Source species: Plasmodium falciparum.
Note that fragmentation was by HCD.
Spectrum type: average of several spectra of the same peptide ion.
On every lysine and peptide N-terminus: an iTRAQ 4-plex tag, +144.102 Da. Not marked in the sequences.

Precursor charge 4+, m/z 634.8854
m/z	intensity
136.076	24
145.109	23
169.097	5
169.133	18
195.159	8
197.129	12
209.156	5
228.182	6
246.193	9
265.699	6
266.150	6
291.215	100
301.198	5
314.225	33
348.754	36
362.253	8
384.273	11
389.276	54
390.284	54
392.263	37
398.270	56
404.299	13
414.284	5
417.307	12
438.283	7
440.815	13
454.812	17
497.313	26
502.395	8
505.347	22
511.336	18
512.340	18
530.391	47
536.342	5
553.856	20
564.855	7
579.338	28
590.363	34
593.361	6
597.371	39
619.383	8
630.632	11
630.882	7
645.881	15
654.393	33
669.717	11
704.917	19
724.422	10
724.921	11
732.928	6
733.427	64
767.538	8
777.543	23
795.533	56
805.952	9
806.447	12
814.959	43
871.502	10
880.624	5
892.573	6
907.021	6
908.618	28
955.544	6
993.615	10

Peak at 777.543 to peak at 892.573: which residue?
Taking the difference yields 115.030, in agreement with aspartate (D), residue mass 115.027.

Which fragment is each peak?
136.076	immonium Y
145.109	cleaved tag
169.097	int. PA
209.156	b(1)^2+
265.699	b(2)^2+
266.150	int. PPA
291.215	y(1)
314.225	b(3)^2+
389.276	y(4)^2+
392.263	y(2)
398.270	b(5)^2+
417.307	b(1)
454.812	b(6)^2+
497.313	y(6)^2+
502.395	a(2)
505.347	y(3)
530.391	b(2)
536.342	b(7)^2+
553.856	y(7)^2+
564.855	b(8)^2+
597.371	y(8)^2+
630.632	parent-17^4+
630.882	parent-17^4+ iso1
645.881	y(9)-17^2+
654.393	y(9)^2+
669.717	y(16)^3+
704.917	y(10)^2+
724.422	y(11)-18^2+
724.921	y(11)-17^2+
733.427	y(11)^2+
767.538	a(5)
777.543	y(4)
795.533	b(5)
805.952	y(12)-18^2+
806.447	y(12)-17^2+
814.959	y(12)^2+
871.502	y(13)^2+
880.624	a(6)
892.573	y(5)
907.021	y(14)^2+
908.618	b(6)
955.544	y(15)^2+
993.615	y(6)

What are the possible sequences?
#1 KLPPALYGTNSLTDKLTK	99%

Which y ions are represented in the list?
y1, y2, y3, y4, y5, y6, y7, y8, y9, y10, y11, y12, y13, y14, y15 and y16.